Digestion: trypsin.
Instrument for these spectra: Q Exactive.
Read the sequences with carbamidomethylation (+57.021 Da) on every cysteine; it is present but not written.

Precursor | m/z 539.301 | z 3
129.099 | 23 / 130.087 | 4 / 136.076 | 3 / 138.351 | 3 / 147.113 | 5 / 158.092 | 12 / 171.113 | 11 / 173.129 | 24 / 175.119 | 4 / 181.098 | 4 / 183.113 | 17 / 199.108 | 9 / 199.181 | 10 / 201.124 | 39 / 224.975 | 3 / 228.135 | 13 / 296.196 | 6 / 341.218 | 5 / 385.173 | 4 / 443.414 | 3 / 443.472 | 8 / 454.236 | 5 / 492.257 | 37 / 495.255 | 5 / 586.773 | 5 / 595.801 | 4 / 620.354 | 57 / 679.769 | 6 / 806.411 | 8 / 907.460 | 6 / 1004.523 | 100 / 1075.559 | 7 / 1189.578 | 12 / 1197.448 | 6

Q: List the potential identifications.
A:
1. ISLINAPTADKPYGR (confident, 99%)

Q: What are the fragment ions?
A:
| m/z | ion |
|---|---|
| 136.08 | Y immonium |
| 158.09 | y1-NH3 |
| 171.11 | internal PT-CO |
| 173.13 | a2 |
| 175.12 | y1 |
| 181.10 | internal PT-H2O |
| 183.11 | b2-H2O |
| 199.11 | internal PT |
| 201.12 | b2 |
| 228.14 | internal IN |
| 296.20 | b3-H2O |
| 341.22 | internal LIN |
| 385.17 | internal PTAD |
| 454.24 | y8++ |
| 492.26 | y4 |
| 620.35 | y5 |
| 806.41 | y7 |
| 907.46 | y8 |
| 1004.52 | y9 |
| 1075.56 | y10 |
| 1189.58 | y11 |